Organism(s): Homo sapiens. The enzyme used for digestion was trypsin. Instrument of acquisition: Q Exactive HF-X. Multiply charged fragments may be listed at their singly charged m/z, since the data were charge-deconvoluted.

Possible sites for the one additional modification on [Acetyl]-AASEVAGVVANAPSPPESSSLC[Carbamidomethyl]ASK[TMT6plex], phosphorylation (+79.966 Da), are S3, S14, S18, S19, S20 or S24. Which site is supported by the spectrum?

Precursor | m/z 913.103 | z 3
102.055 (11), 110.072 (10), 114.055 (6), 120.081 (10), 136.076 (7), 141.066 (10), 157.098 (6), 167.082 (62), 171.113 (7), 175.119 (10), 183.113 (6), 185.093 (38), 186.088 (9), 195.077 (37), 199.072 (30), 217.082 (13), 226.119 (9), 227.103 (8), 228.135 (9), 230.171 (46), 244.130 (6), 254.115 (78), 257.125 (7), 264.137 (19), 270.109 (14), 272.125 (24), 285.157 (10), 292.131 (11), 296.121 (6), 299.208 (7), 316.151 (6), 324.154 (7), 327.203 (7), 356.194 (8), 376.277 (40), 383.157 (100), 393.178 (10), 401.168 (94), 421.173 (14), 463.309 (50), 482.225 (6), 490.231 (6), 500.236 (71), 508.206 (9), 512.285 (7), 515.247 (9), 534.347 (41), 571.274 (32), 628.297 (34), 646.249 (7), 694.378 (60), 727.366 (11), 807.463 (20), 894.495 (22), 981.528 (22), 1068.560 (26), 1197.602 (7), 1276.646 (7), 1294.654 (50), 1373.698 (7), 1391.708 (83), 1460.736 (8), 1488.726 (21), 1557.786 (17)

When tested against y(8) at 1068.560, y(10) at 1294.654 and y(11) at 1391.708, the placement at S14 holds and the placement at S18 does not. The modification must be on S14, not on S19, to fit y(8) at 1068.560, y(10) at 1294.654 and y(11) at 1391.708. The ions y(8) at 1068.560, y(10) at 1294.654 and y(11) at 1391.708 fit S14 and not S20. site: S14 | peptide: [Acetyl]-AASEVAGVVANAPS[Phospho]PPESSSLC[Carbamidomethyl]ASK[TMT6plex].

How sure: almost certain, 99%
Matched peaks:
ion	m/z
immonium E	102.055
b(1)	114.055
a(2)	157.098
b(2)-H2O	167.082
int VA	171.113
b(2)	185.093
int AN	186.088
int SE-H2O	199.072
int SE	217.082
int PE	227.103
int VAG	228.135
tag ion	230.171
a(3)	244.130
b(3)-H2O	254.115
int ANA	257.125
b(3)	272.125
int VAN	285.157
int SEV	316.151
int PPE	324.154
int VAGV	327.203
int VANA	356.194
y(1)	376.277
b(4)-H2O	383.157
b(4)	401.168
y(2)	463.309
b(5)-H2O	482.225
b(5)	500.236
y(3)	534.347
b(6)	571.274
b(7)	628.297
y(4)	694.378
b(8)	727.366
y(5)	807.463
y(6)	894.495
y(7)	981.528
y(8)	1068.560
y(9)	1197.602
y(10)-H2O	1276.646
y(10)	1294.654
y(11)-H2O	1373.698
y(11)	1391.708
y(12)-H3PO4	1460.736
y(13)-H3PO4	1557.786